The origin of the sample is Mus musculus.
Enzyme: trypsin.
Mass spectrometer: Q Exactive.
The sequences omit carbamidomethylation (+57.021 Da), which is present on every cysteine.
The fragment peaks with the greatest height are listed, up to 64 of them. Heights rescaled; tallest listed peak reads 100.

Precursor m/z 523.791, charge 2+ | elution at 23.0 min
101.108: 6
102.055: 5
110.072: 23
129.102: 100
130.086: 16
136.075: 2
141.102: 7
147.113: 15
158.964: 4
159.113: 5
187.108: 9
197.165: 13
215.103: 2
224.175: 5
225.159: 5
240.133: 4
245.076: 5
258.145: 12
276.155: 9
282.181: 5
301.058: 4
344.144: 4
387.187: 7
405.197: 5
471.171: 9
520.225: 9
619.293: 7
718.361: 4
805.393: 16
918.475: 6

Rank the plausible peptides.
KLSVVDQ[Deamidated]EK
Posterior probability: 0.99

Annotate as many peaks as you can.
147.11 is y1, 276.16 is y2, 405.20 is y3, 520.23 is y4, 619.29 is y5, 718.36 is y6, 805.39 is y7, 918.48 is y8, 129.10 is y1-H2O, 130.09 is y1-NH3, 258.15 is y2-H2O, 387.19 is y3-H2O, 224.18 is b2-H2O, 225.16 is b2-NH3, 101.11 is a1, 344.14 is int. VDQ[Deamidated], 102.06 is imm E

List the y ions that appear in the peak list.
y1, y2, y3, y4, y5, y6, y7 and y8.

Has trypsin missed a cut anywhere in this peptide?
1 skipped, after K1.

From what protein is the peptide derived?
Beta-enolase (Eno3, P21550), residues 81 to 89.

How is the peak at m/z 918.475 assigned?
m/z 918.475: y8, the last 8 residues (LSVVDQEK), charge 1+.